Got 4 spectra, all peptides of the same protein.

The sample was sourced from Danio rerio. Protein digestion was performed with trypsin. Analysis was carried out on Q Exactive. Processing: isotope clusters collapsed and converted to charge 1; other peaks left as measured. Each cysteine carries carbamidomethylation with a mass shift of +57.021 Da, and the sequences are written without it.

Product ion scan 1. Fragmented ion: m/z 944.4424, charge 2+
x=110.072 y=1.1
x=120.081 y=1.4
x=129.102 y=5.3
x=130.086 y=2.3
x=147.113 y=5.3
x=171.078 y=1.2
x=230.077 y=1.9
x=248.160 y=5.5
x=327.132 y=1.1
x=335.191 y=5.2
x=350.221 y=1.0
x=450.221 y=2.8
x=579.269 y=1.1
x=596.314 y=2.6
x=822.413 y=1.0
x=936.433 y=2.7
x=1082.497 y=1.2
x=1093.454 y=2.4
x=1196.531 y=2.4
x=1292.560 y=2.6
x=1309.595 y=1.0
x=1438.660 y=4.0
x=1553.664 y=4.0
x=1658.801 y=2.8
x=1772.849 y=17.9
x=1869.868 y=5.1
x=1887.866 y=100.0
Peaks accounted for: 147.113 (y1 +K), 248.160 (y2 +T), 335.191 (y3 +S), 450.221 (y4 +D), 579.269 (y5 +E), 1292.560 (y11), 1658.801 (y14 +PLR), 1772.849 (y15 +N), 230.077 (b2 +DN), 327.132 (b3 +P), 596.314 (b5 +LR), 822.413 (b7 +PE), 1082.497 (b9 +EM), 1196.531 (b10 +N), 1438.660 (b12 +LE), 1553.664 (b13 +D), 129.102 (y1-H2O), 130.086 (y1-NH3), 1887.866 (precursor)
ID: DNPLRPEEMNLEDSTK 0.99

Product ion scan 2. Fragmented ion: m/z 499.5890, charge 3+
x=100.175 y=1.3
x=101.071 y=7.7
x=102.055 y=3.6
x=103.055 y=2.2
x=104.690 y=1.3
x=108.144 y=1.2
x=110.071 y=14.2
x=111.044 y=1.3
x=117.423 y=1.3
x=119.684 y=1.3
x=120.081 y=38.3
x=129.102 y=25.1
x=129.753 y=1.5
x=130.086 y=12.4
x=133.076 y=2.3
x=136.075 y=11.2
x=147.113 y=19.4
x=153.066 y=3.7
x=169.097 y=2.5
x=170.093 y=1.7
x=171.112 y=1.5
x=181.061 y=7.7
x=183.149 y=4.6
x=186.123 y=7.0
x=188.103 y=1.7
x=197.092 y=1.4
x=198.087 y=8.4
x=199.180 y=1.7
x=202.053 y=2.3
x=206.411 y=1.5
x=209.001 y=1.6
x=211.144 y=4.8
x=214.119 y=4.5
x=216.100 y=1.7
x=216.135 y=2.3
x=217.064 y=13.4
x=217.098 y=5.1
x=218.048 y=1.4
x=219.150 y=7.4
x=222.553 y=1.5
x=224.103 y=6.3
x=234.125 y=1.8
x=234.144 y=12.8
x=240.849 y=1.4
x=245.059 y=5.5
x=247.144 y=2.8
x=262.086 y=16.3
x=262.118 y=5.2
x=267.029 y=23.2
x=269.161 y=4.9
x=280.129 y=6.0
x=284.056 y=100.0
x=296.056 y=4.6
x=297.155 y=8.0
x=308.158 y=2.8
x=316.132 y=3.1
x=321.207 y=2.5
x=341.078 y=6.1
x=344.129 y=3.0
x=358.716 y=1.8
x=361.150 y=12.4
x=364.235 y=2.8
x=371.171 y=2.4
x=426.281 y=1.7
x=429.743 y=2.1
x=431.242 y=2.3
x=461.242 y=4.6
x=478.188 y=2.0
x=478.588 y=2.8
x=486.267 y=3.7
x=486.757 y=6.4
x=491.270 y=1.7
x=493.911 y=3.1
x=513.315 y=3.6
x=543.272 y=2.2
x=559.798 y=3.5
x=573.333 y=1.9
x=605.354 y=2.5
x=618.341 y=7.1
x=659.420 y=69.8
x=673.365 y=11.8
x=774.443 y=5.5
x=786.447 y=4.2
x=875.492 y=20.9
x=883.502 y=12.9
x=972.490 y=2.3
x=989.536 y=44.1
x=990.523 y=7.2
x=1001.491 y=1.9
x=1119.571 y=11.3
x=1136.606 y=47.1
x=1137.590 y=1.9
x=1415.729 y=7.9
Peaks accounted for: 147.113 (y1 +K), 234.144 (y2 +S), 659.420 (y6), 774.443 (y7 +D), 875.492 (y8 +T), 989.536 (y9 +N), 1136.606 (y10 +F), 618.341 (y11 2+ +V), 262.086 (b2 +M[+15.9949]N), 361.150 (b3 +V), 129.102 (y1-H2O), 130.086 (y1-NH3), 216.135 (y2-H2O), 321.207 (y6-H2O 2+), 486.267 (y9-H2O 2+), 486.757 (y9-NH3 2+), 1119.571 (y10-NH3), 559.798 (y10-H2O 2+), 198.087 (b2-CH4SO), 245.059 (b2-NH3), 297.155 (b3-CH4SO), 344.129 (b3-NH3), 493.911 (precursor-NH3 3+), 171.112 (internal-GL), 186.123 (internal-NV-CO), 188.103 (internal-NT-CO), 214.119 (internal-NV), 216.100 (internal-NT), 219.150 (internal-VF-CO), 234.125 (internal-FN-CO), 247.144 (internal-VF), 262.118 (internal-FN), 426.281 (internal-VRGL), 120.081 (imm F)
ID: M[+15.9949]NVFNTDVRGLSK 0.99

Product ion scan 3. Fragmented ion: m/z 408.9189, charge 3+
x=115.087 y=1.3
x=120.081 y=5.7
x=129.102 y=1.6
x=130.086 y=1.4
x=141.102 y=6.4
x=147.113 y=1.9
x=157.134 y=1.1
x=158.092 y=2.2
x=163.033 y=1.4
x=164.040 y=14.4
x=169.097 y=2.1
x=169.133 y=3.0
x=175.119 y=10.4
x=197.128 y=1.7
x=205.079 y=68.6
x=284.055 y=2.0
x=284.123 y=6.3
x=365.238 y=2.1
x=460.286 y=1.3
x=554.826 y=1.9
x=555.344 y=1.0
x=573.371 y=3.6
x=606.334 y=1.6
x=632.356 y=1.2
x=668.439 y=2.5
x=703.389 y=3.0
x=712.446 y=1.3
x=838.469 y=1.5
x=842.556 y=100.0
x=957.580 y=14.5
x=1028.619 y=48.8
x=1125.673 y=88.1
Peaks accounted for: 175.119 (y1 +R), 460.286 (y4 +TAI), 573.371 (y5 +I), 365.238 (y6 2+ +R), 842.556 (y7 +I), 957.580 (y8 +D), 1028.619 (y9 +A), 1125.673 (y10 +P), 197.128 (b2 +VP), 158.092 (y1-NH3), 712.446 (y6-NH3), 554.826 (y10-NH3 2+), 169.133 (a2), 141.102 (internal-PA-CO), 169.097 (internal-PA), 284.123 (internal-PAD)
ID: VPADIRITAIR 0.99

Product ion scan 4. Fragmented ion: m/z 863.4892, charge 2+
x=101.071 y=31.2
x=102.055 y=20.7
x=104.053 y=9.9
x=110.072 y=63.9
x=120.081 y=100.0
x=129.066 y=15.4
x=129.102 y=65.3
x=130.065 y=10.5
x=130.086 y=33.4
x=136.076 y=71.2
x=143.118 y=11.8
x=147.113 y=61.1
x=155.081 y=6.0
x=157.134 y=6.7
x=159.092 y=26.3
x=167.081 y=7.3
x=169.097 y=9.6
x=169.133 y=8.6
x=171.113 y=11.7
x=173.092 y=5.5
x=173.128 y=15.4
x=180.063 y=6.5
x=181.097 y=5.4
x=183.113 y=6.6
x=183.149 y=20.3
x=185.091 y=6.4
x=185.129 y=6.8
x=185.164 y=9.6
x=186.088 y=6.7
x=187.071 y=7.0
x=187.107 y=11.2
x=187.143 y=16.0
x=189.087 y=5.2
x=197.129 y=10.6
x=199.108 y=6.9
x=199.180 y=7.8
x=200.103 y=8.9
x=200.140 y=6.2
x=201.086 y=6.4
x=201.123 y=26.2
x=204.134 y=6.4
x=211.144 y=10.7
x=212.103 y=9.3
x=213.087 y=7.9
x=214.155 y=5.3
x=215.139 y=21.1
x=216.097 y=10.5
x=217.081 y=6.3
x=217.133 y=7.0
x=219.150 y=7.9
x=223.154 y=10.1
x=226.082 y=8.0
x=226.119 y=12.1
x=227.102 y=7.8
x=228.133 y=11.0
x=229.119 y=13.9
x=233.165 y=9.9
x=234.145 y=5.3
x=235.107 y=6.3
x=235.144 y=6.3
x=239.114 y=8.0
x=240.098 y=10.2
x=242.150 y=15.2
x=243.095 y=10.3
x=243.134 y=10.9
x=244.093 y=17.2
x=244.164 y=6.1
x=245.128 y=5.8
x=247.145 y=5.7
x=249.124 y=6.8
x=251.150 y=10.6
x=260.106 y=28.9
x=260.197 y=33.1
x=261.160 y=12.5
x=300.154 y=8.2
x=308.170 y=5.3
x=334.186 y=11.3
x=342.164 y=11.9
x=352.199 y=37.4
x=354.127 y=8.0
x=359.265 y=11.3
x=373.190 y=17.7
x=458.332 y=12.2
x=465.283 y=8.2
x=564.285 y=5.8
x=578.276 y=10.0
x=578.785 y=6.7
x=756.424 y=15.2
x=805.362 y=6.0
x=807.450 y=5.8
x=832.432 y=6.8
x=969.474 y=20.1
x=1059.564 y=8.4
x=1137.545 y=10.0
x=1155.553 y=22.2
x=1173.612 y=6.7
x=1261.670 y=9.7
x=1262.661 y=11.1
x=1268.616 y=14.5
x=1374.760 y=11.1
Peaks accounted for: 147.113 (y1 +K), 260.197 (y2 +L), 359.265 (y3 +V), 458.332 (y4 +V), 1261.670 (y10), 1374.760 (y11 +L), 756.424 (y12 2+ +H), 215.139 (b2 +LT), 352.199 (b3 +H), 465.283 (b4 +L), 969.474 (b8), 1155.553 (b9 +W), 578.276 (b9 2+), 129.102 (y1-H2O), 130.086 (y1-NH3), 197.129 (b2-H2O), 334.186 (b3-H2O), 1137.545 (b9-H2O), 187.143 (a2), 101.071 (imm Q), 110.072 (imm H), 120.081 (imm F), 159.092 (imm W)
ID: LTHLNFDQWIVVLK 0.99

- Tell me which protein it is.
  Calcium-transporting ATPase (atp2a1, Q642Z0).

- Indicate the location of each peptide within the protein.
  VPADIRITAIR (159-169), MNVFNTDVRGLSK (452-464), DNPLRPEEMNLEDSTK (568-583), LTHLNFDQWIVVLK (959-972).

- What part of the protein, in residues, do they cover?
  54 of 994 amino acid residues (5%).